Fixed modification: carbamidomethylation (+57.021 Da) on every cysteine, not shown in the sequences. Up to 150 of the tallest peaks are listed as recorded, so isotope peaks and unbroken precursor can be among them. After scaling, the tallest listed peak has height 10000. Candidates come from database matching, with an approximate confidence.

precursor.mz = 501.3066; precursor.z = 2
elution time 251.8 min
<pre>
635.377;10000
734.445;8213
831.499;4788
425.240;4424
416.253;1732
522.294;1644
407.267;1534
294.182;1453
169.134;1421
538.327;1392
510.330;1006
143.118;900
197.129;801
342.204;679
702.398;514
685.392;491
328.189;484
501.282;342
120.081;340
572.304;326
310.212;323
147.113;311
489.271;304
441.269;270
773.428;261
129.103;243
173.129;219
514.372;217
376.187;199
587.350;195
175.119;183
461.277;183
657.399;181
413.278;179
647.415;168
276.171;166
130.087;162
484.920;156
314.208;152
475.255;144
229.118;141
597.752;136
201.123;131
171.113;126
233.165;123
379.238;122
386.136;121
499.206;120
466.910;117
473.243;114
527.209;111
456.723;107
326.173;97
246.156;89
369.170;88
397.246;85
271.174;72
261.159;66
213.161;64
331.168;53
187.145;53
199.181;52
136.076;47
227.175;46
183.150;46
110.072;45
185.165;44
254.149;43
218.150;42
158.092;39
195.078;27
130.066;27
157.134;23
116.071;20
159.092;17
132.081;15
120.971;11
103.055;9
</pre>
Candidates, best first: {"GLPVLDIFK": "very high, 99%"}
Mods: none
Chemical formula: C49H80N10O12
Backbone bonds with an ion: 7 of 8
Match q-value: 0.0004
Protein: SAG-related sequence SRS17B (BN1205_010660, B9PVA3)
Residues: 235-243
Precursor neutral mass: 1000.599 Da
Peak annotations: imm F = 120.08; y1-H2O+ = 129.10; y1-NH3+ = 130.09; a2+ = 143.12; y1+ = 147.11; internal PV-CO = 169.13; b2+ = 171.11; internal VL-CO = 185.17; internal PV = 197.13; internal LD-CO = 201.12; internal VL = 213.16; internal LD = 229.12; internal IF-CO = 233.17; internal IF = 261.16; y2-H2O+ = 276.17; y2+ = 294.18; internal LPV = 310.21; internal VLD = 328.19; internal LDI = 342.20; internal DIF = 376.19; y3+ = 407.27; y7++ = 416.25; internal PVLD = 425.24; internal VLDI = 441.27; internal LDIF = 489.27; y4+ = 522.29; internal PVLDI = 538.33; y5+ = 635.38; internal PVLDIF = 685.39; y6+ = 734.45; y7+ = 831.50

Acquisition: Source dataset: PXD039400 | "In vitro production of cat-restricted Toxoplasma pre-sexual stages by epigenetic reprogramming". Organisms in this study: Homo sapiens and Toxoplasma gondii RH. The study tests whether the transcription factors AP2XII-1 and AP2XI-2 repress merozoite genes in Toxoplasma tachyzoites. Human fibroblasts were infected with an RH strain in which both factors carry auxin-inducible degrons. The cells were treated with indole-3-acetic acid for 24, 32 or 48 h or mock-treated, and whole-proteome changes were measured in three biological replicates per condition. Proteins were subjected to digestion with trypsin. Mass spectrometer used: Q Exactive HF.